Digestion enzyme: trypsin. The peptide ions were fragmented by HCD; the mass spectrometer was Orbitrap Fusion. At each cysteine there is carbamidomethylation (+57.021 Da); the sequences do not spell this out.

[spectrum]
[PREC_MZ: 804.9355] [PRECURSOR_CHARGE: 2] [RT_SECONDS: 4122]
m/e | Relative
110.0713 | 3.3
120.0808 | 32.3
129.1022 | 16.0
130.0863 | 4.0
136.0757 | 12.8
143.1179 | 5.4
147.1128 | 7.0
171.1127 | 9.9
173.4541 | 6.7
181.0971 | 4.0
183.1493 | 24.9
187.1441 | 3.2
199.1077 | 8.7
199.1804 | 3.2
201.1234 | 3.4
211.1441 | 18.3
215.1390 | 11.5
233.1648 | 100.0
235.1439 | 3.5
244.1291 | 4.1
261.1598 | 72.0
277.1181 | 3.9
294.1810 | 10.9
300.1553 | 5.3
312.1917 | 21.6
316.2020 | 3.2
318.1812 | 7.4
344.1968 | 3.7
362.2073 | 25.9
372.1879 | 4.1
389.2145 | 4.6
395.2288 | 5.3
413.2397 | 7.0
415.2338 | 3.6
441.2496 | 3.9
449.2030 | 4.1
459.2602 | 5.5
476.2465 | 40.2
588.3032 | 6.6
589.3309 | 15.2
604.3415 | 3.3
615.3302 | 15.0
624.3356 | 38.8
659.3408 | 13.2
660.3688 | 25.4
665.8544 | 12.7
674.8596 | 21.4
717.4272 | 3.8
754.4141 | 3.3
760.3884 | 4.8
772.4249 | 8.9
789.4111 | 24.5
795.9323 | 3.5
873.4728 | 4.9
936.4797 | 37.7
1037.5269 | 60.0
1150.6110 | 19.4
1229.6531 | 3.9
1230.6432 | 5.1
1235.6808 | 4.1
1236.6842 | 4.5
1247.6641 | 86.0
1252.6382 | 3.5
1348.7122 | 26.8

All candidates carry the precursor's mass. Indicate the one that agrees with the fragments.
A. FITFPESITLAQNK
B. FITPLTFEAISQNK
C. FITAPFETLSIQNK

B

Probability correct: 99%
Peaks accounted for: imm. F at 120.0808, y1-H2O at 129.1022, y1-NH3 at 130.0863, y1 at 147.1128, internal TP-CO at 171.1127, internal TP-H2O at 181.0971, internal PL-CO at 183.1493, internal IT-CO at 187.1441, internal TP at 199.1077, internal IS at 201.1234, internal PL at 211.1441, internal IT at 215.1390, a2 at 233.1648, y2-NH3 at 244.1291, b2 at 261.1598, internal FE at 277.1181, internal ITP-H2O at 294.1810, internal ITP at 312.1917, b3-H2O at 344.1968, b3 at 362.2073, y3-NH3 at 372.1879, y3 at 389.2145, internal TPLT at 413.2397, b4-H2O at 441.2496, internal TFEA at 449.2030, b4 at 459.2602, y4 at 476.2465, internal PLTFE at 588.3032, y5 at 589.3309, y11-H2O++ at 615.3302, y11++ at 624.3356, internal PLTFEA at 659.3408, y6 at 660.3688, y12-H2O++ at 665.8544, y12++ at 674.8596, y7 at 789.4111, precursor-H2O++ at 795.9323, y8 at 936.4797, y9 at 1037.5269, y10 at 1150.6110, y11-H2O at 1229.6531, y11-NH3 at 1230.6432, y11 at 1247.6641, b12 at 1348.7122